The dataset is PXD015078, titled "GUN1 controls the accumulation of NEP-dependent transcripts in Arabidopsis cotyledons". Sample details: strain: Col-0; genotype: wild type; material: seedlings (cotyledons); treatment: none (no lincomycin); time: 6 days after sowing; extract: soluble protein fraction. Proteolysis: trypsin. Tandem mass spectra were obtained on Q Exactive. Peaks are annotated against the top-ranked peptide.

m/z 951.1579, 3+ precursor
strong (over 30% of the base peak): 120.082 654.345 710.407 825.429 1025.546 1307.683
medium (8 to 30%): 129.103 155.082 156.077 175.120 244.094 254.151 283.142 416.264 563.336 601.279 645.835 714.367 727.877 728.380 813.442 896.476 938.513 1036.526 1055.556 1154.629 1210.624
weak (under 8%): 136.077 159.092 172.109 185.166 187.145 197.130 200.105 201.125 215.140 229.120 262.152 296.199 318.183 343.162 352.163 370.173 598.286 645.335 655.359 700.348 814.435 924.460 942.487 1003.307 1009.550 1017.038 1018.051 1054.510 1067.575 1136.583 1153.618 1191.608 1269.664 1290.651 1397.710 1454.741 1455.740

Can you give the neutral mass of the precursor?
The calculation (m/z − 1.00728) × 3 returns 2850.452 Da.

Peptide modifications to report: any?
Yes, it has formylation on T8.

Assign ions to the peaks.
175.120 y1
416.264 y4
563.336 y5
710.407 y6
825.429 y7
938.513 y8
1025.546 y9
1153.618 y10
1210.624 y11
1307.683 y12
654.345 y12(2+)
1454.741 y13
727.877 y13(2+)
601.279 b5
714.367 b6
813.442 b7
942.487 b8
1055.556 b9
1154.629 b10
1269.664 b11
1397.710 b12
1136.583 y10-NH3
1290.651 y12-NH3
645.335 y12-H2O(2+)
645.835 y12-NH3(2+)
924.460 b8-H2O
155.082 internal PG
201.125 internal SI
229.120 internal DI
244.094 internal DQ
283.142 internal PGQ
343.162 internal VDQ
370.173 internal PGQS
598.286 internal PGQSID
120.082 immonium F
728.380 y13(2+) isotope
1455.740 y13 isotope

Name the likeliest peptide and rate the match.
IKDEDIVT[Formyl]LVDQFPGQSIDFFGALR
Probability: 90%

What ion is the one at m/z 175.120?
You are looking at y1 at m/z 175.120, which corresponds to the last residue (R), charge 1+.

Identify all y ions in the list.
y1, y4, y5, y6, y7, y8, y9, y10, y11, y12 and y13.

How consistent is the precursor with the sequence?
theoretical_mz=951.1553; error=+2.8 ppm.

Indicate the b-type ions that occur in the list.
b5, b6, b7, b8, b9, b10, b11 and b12.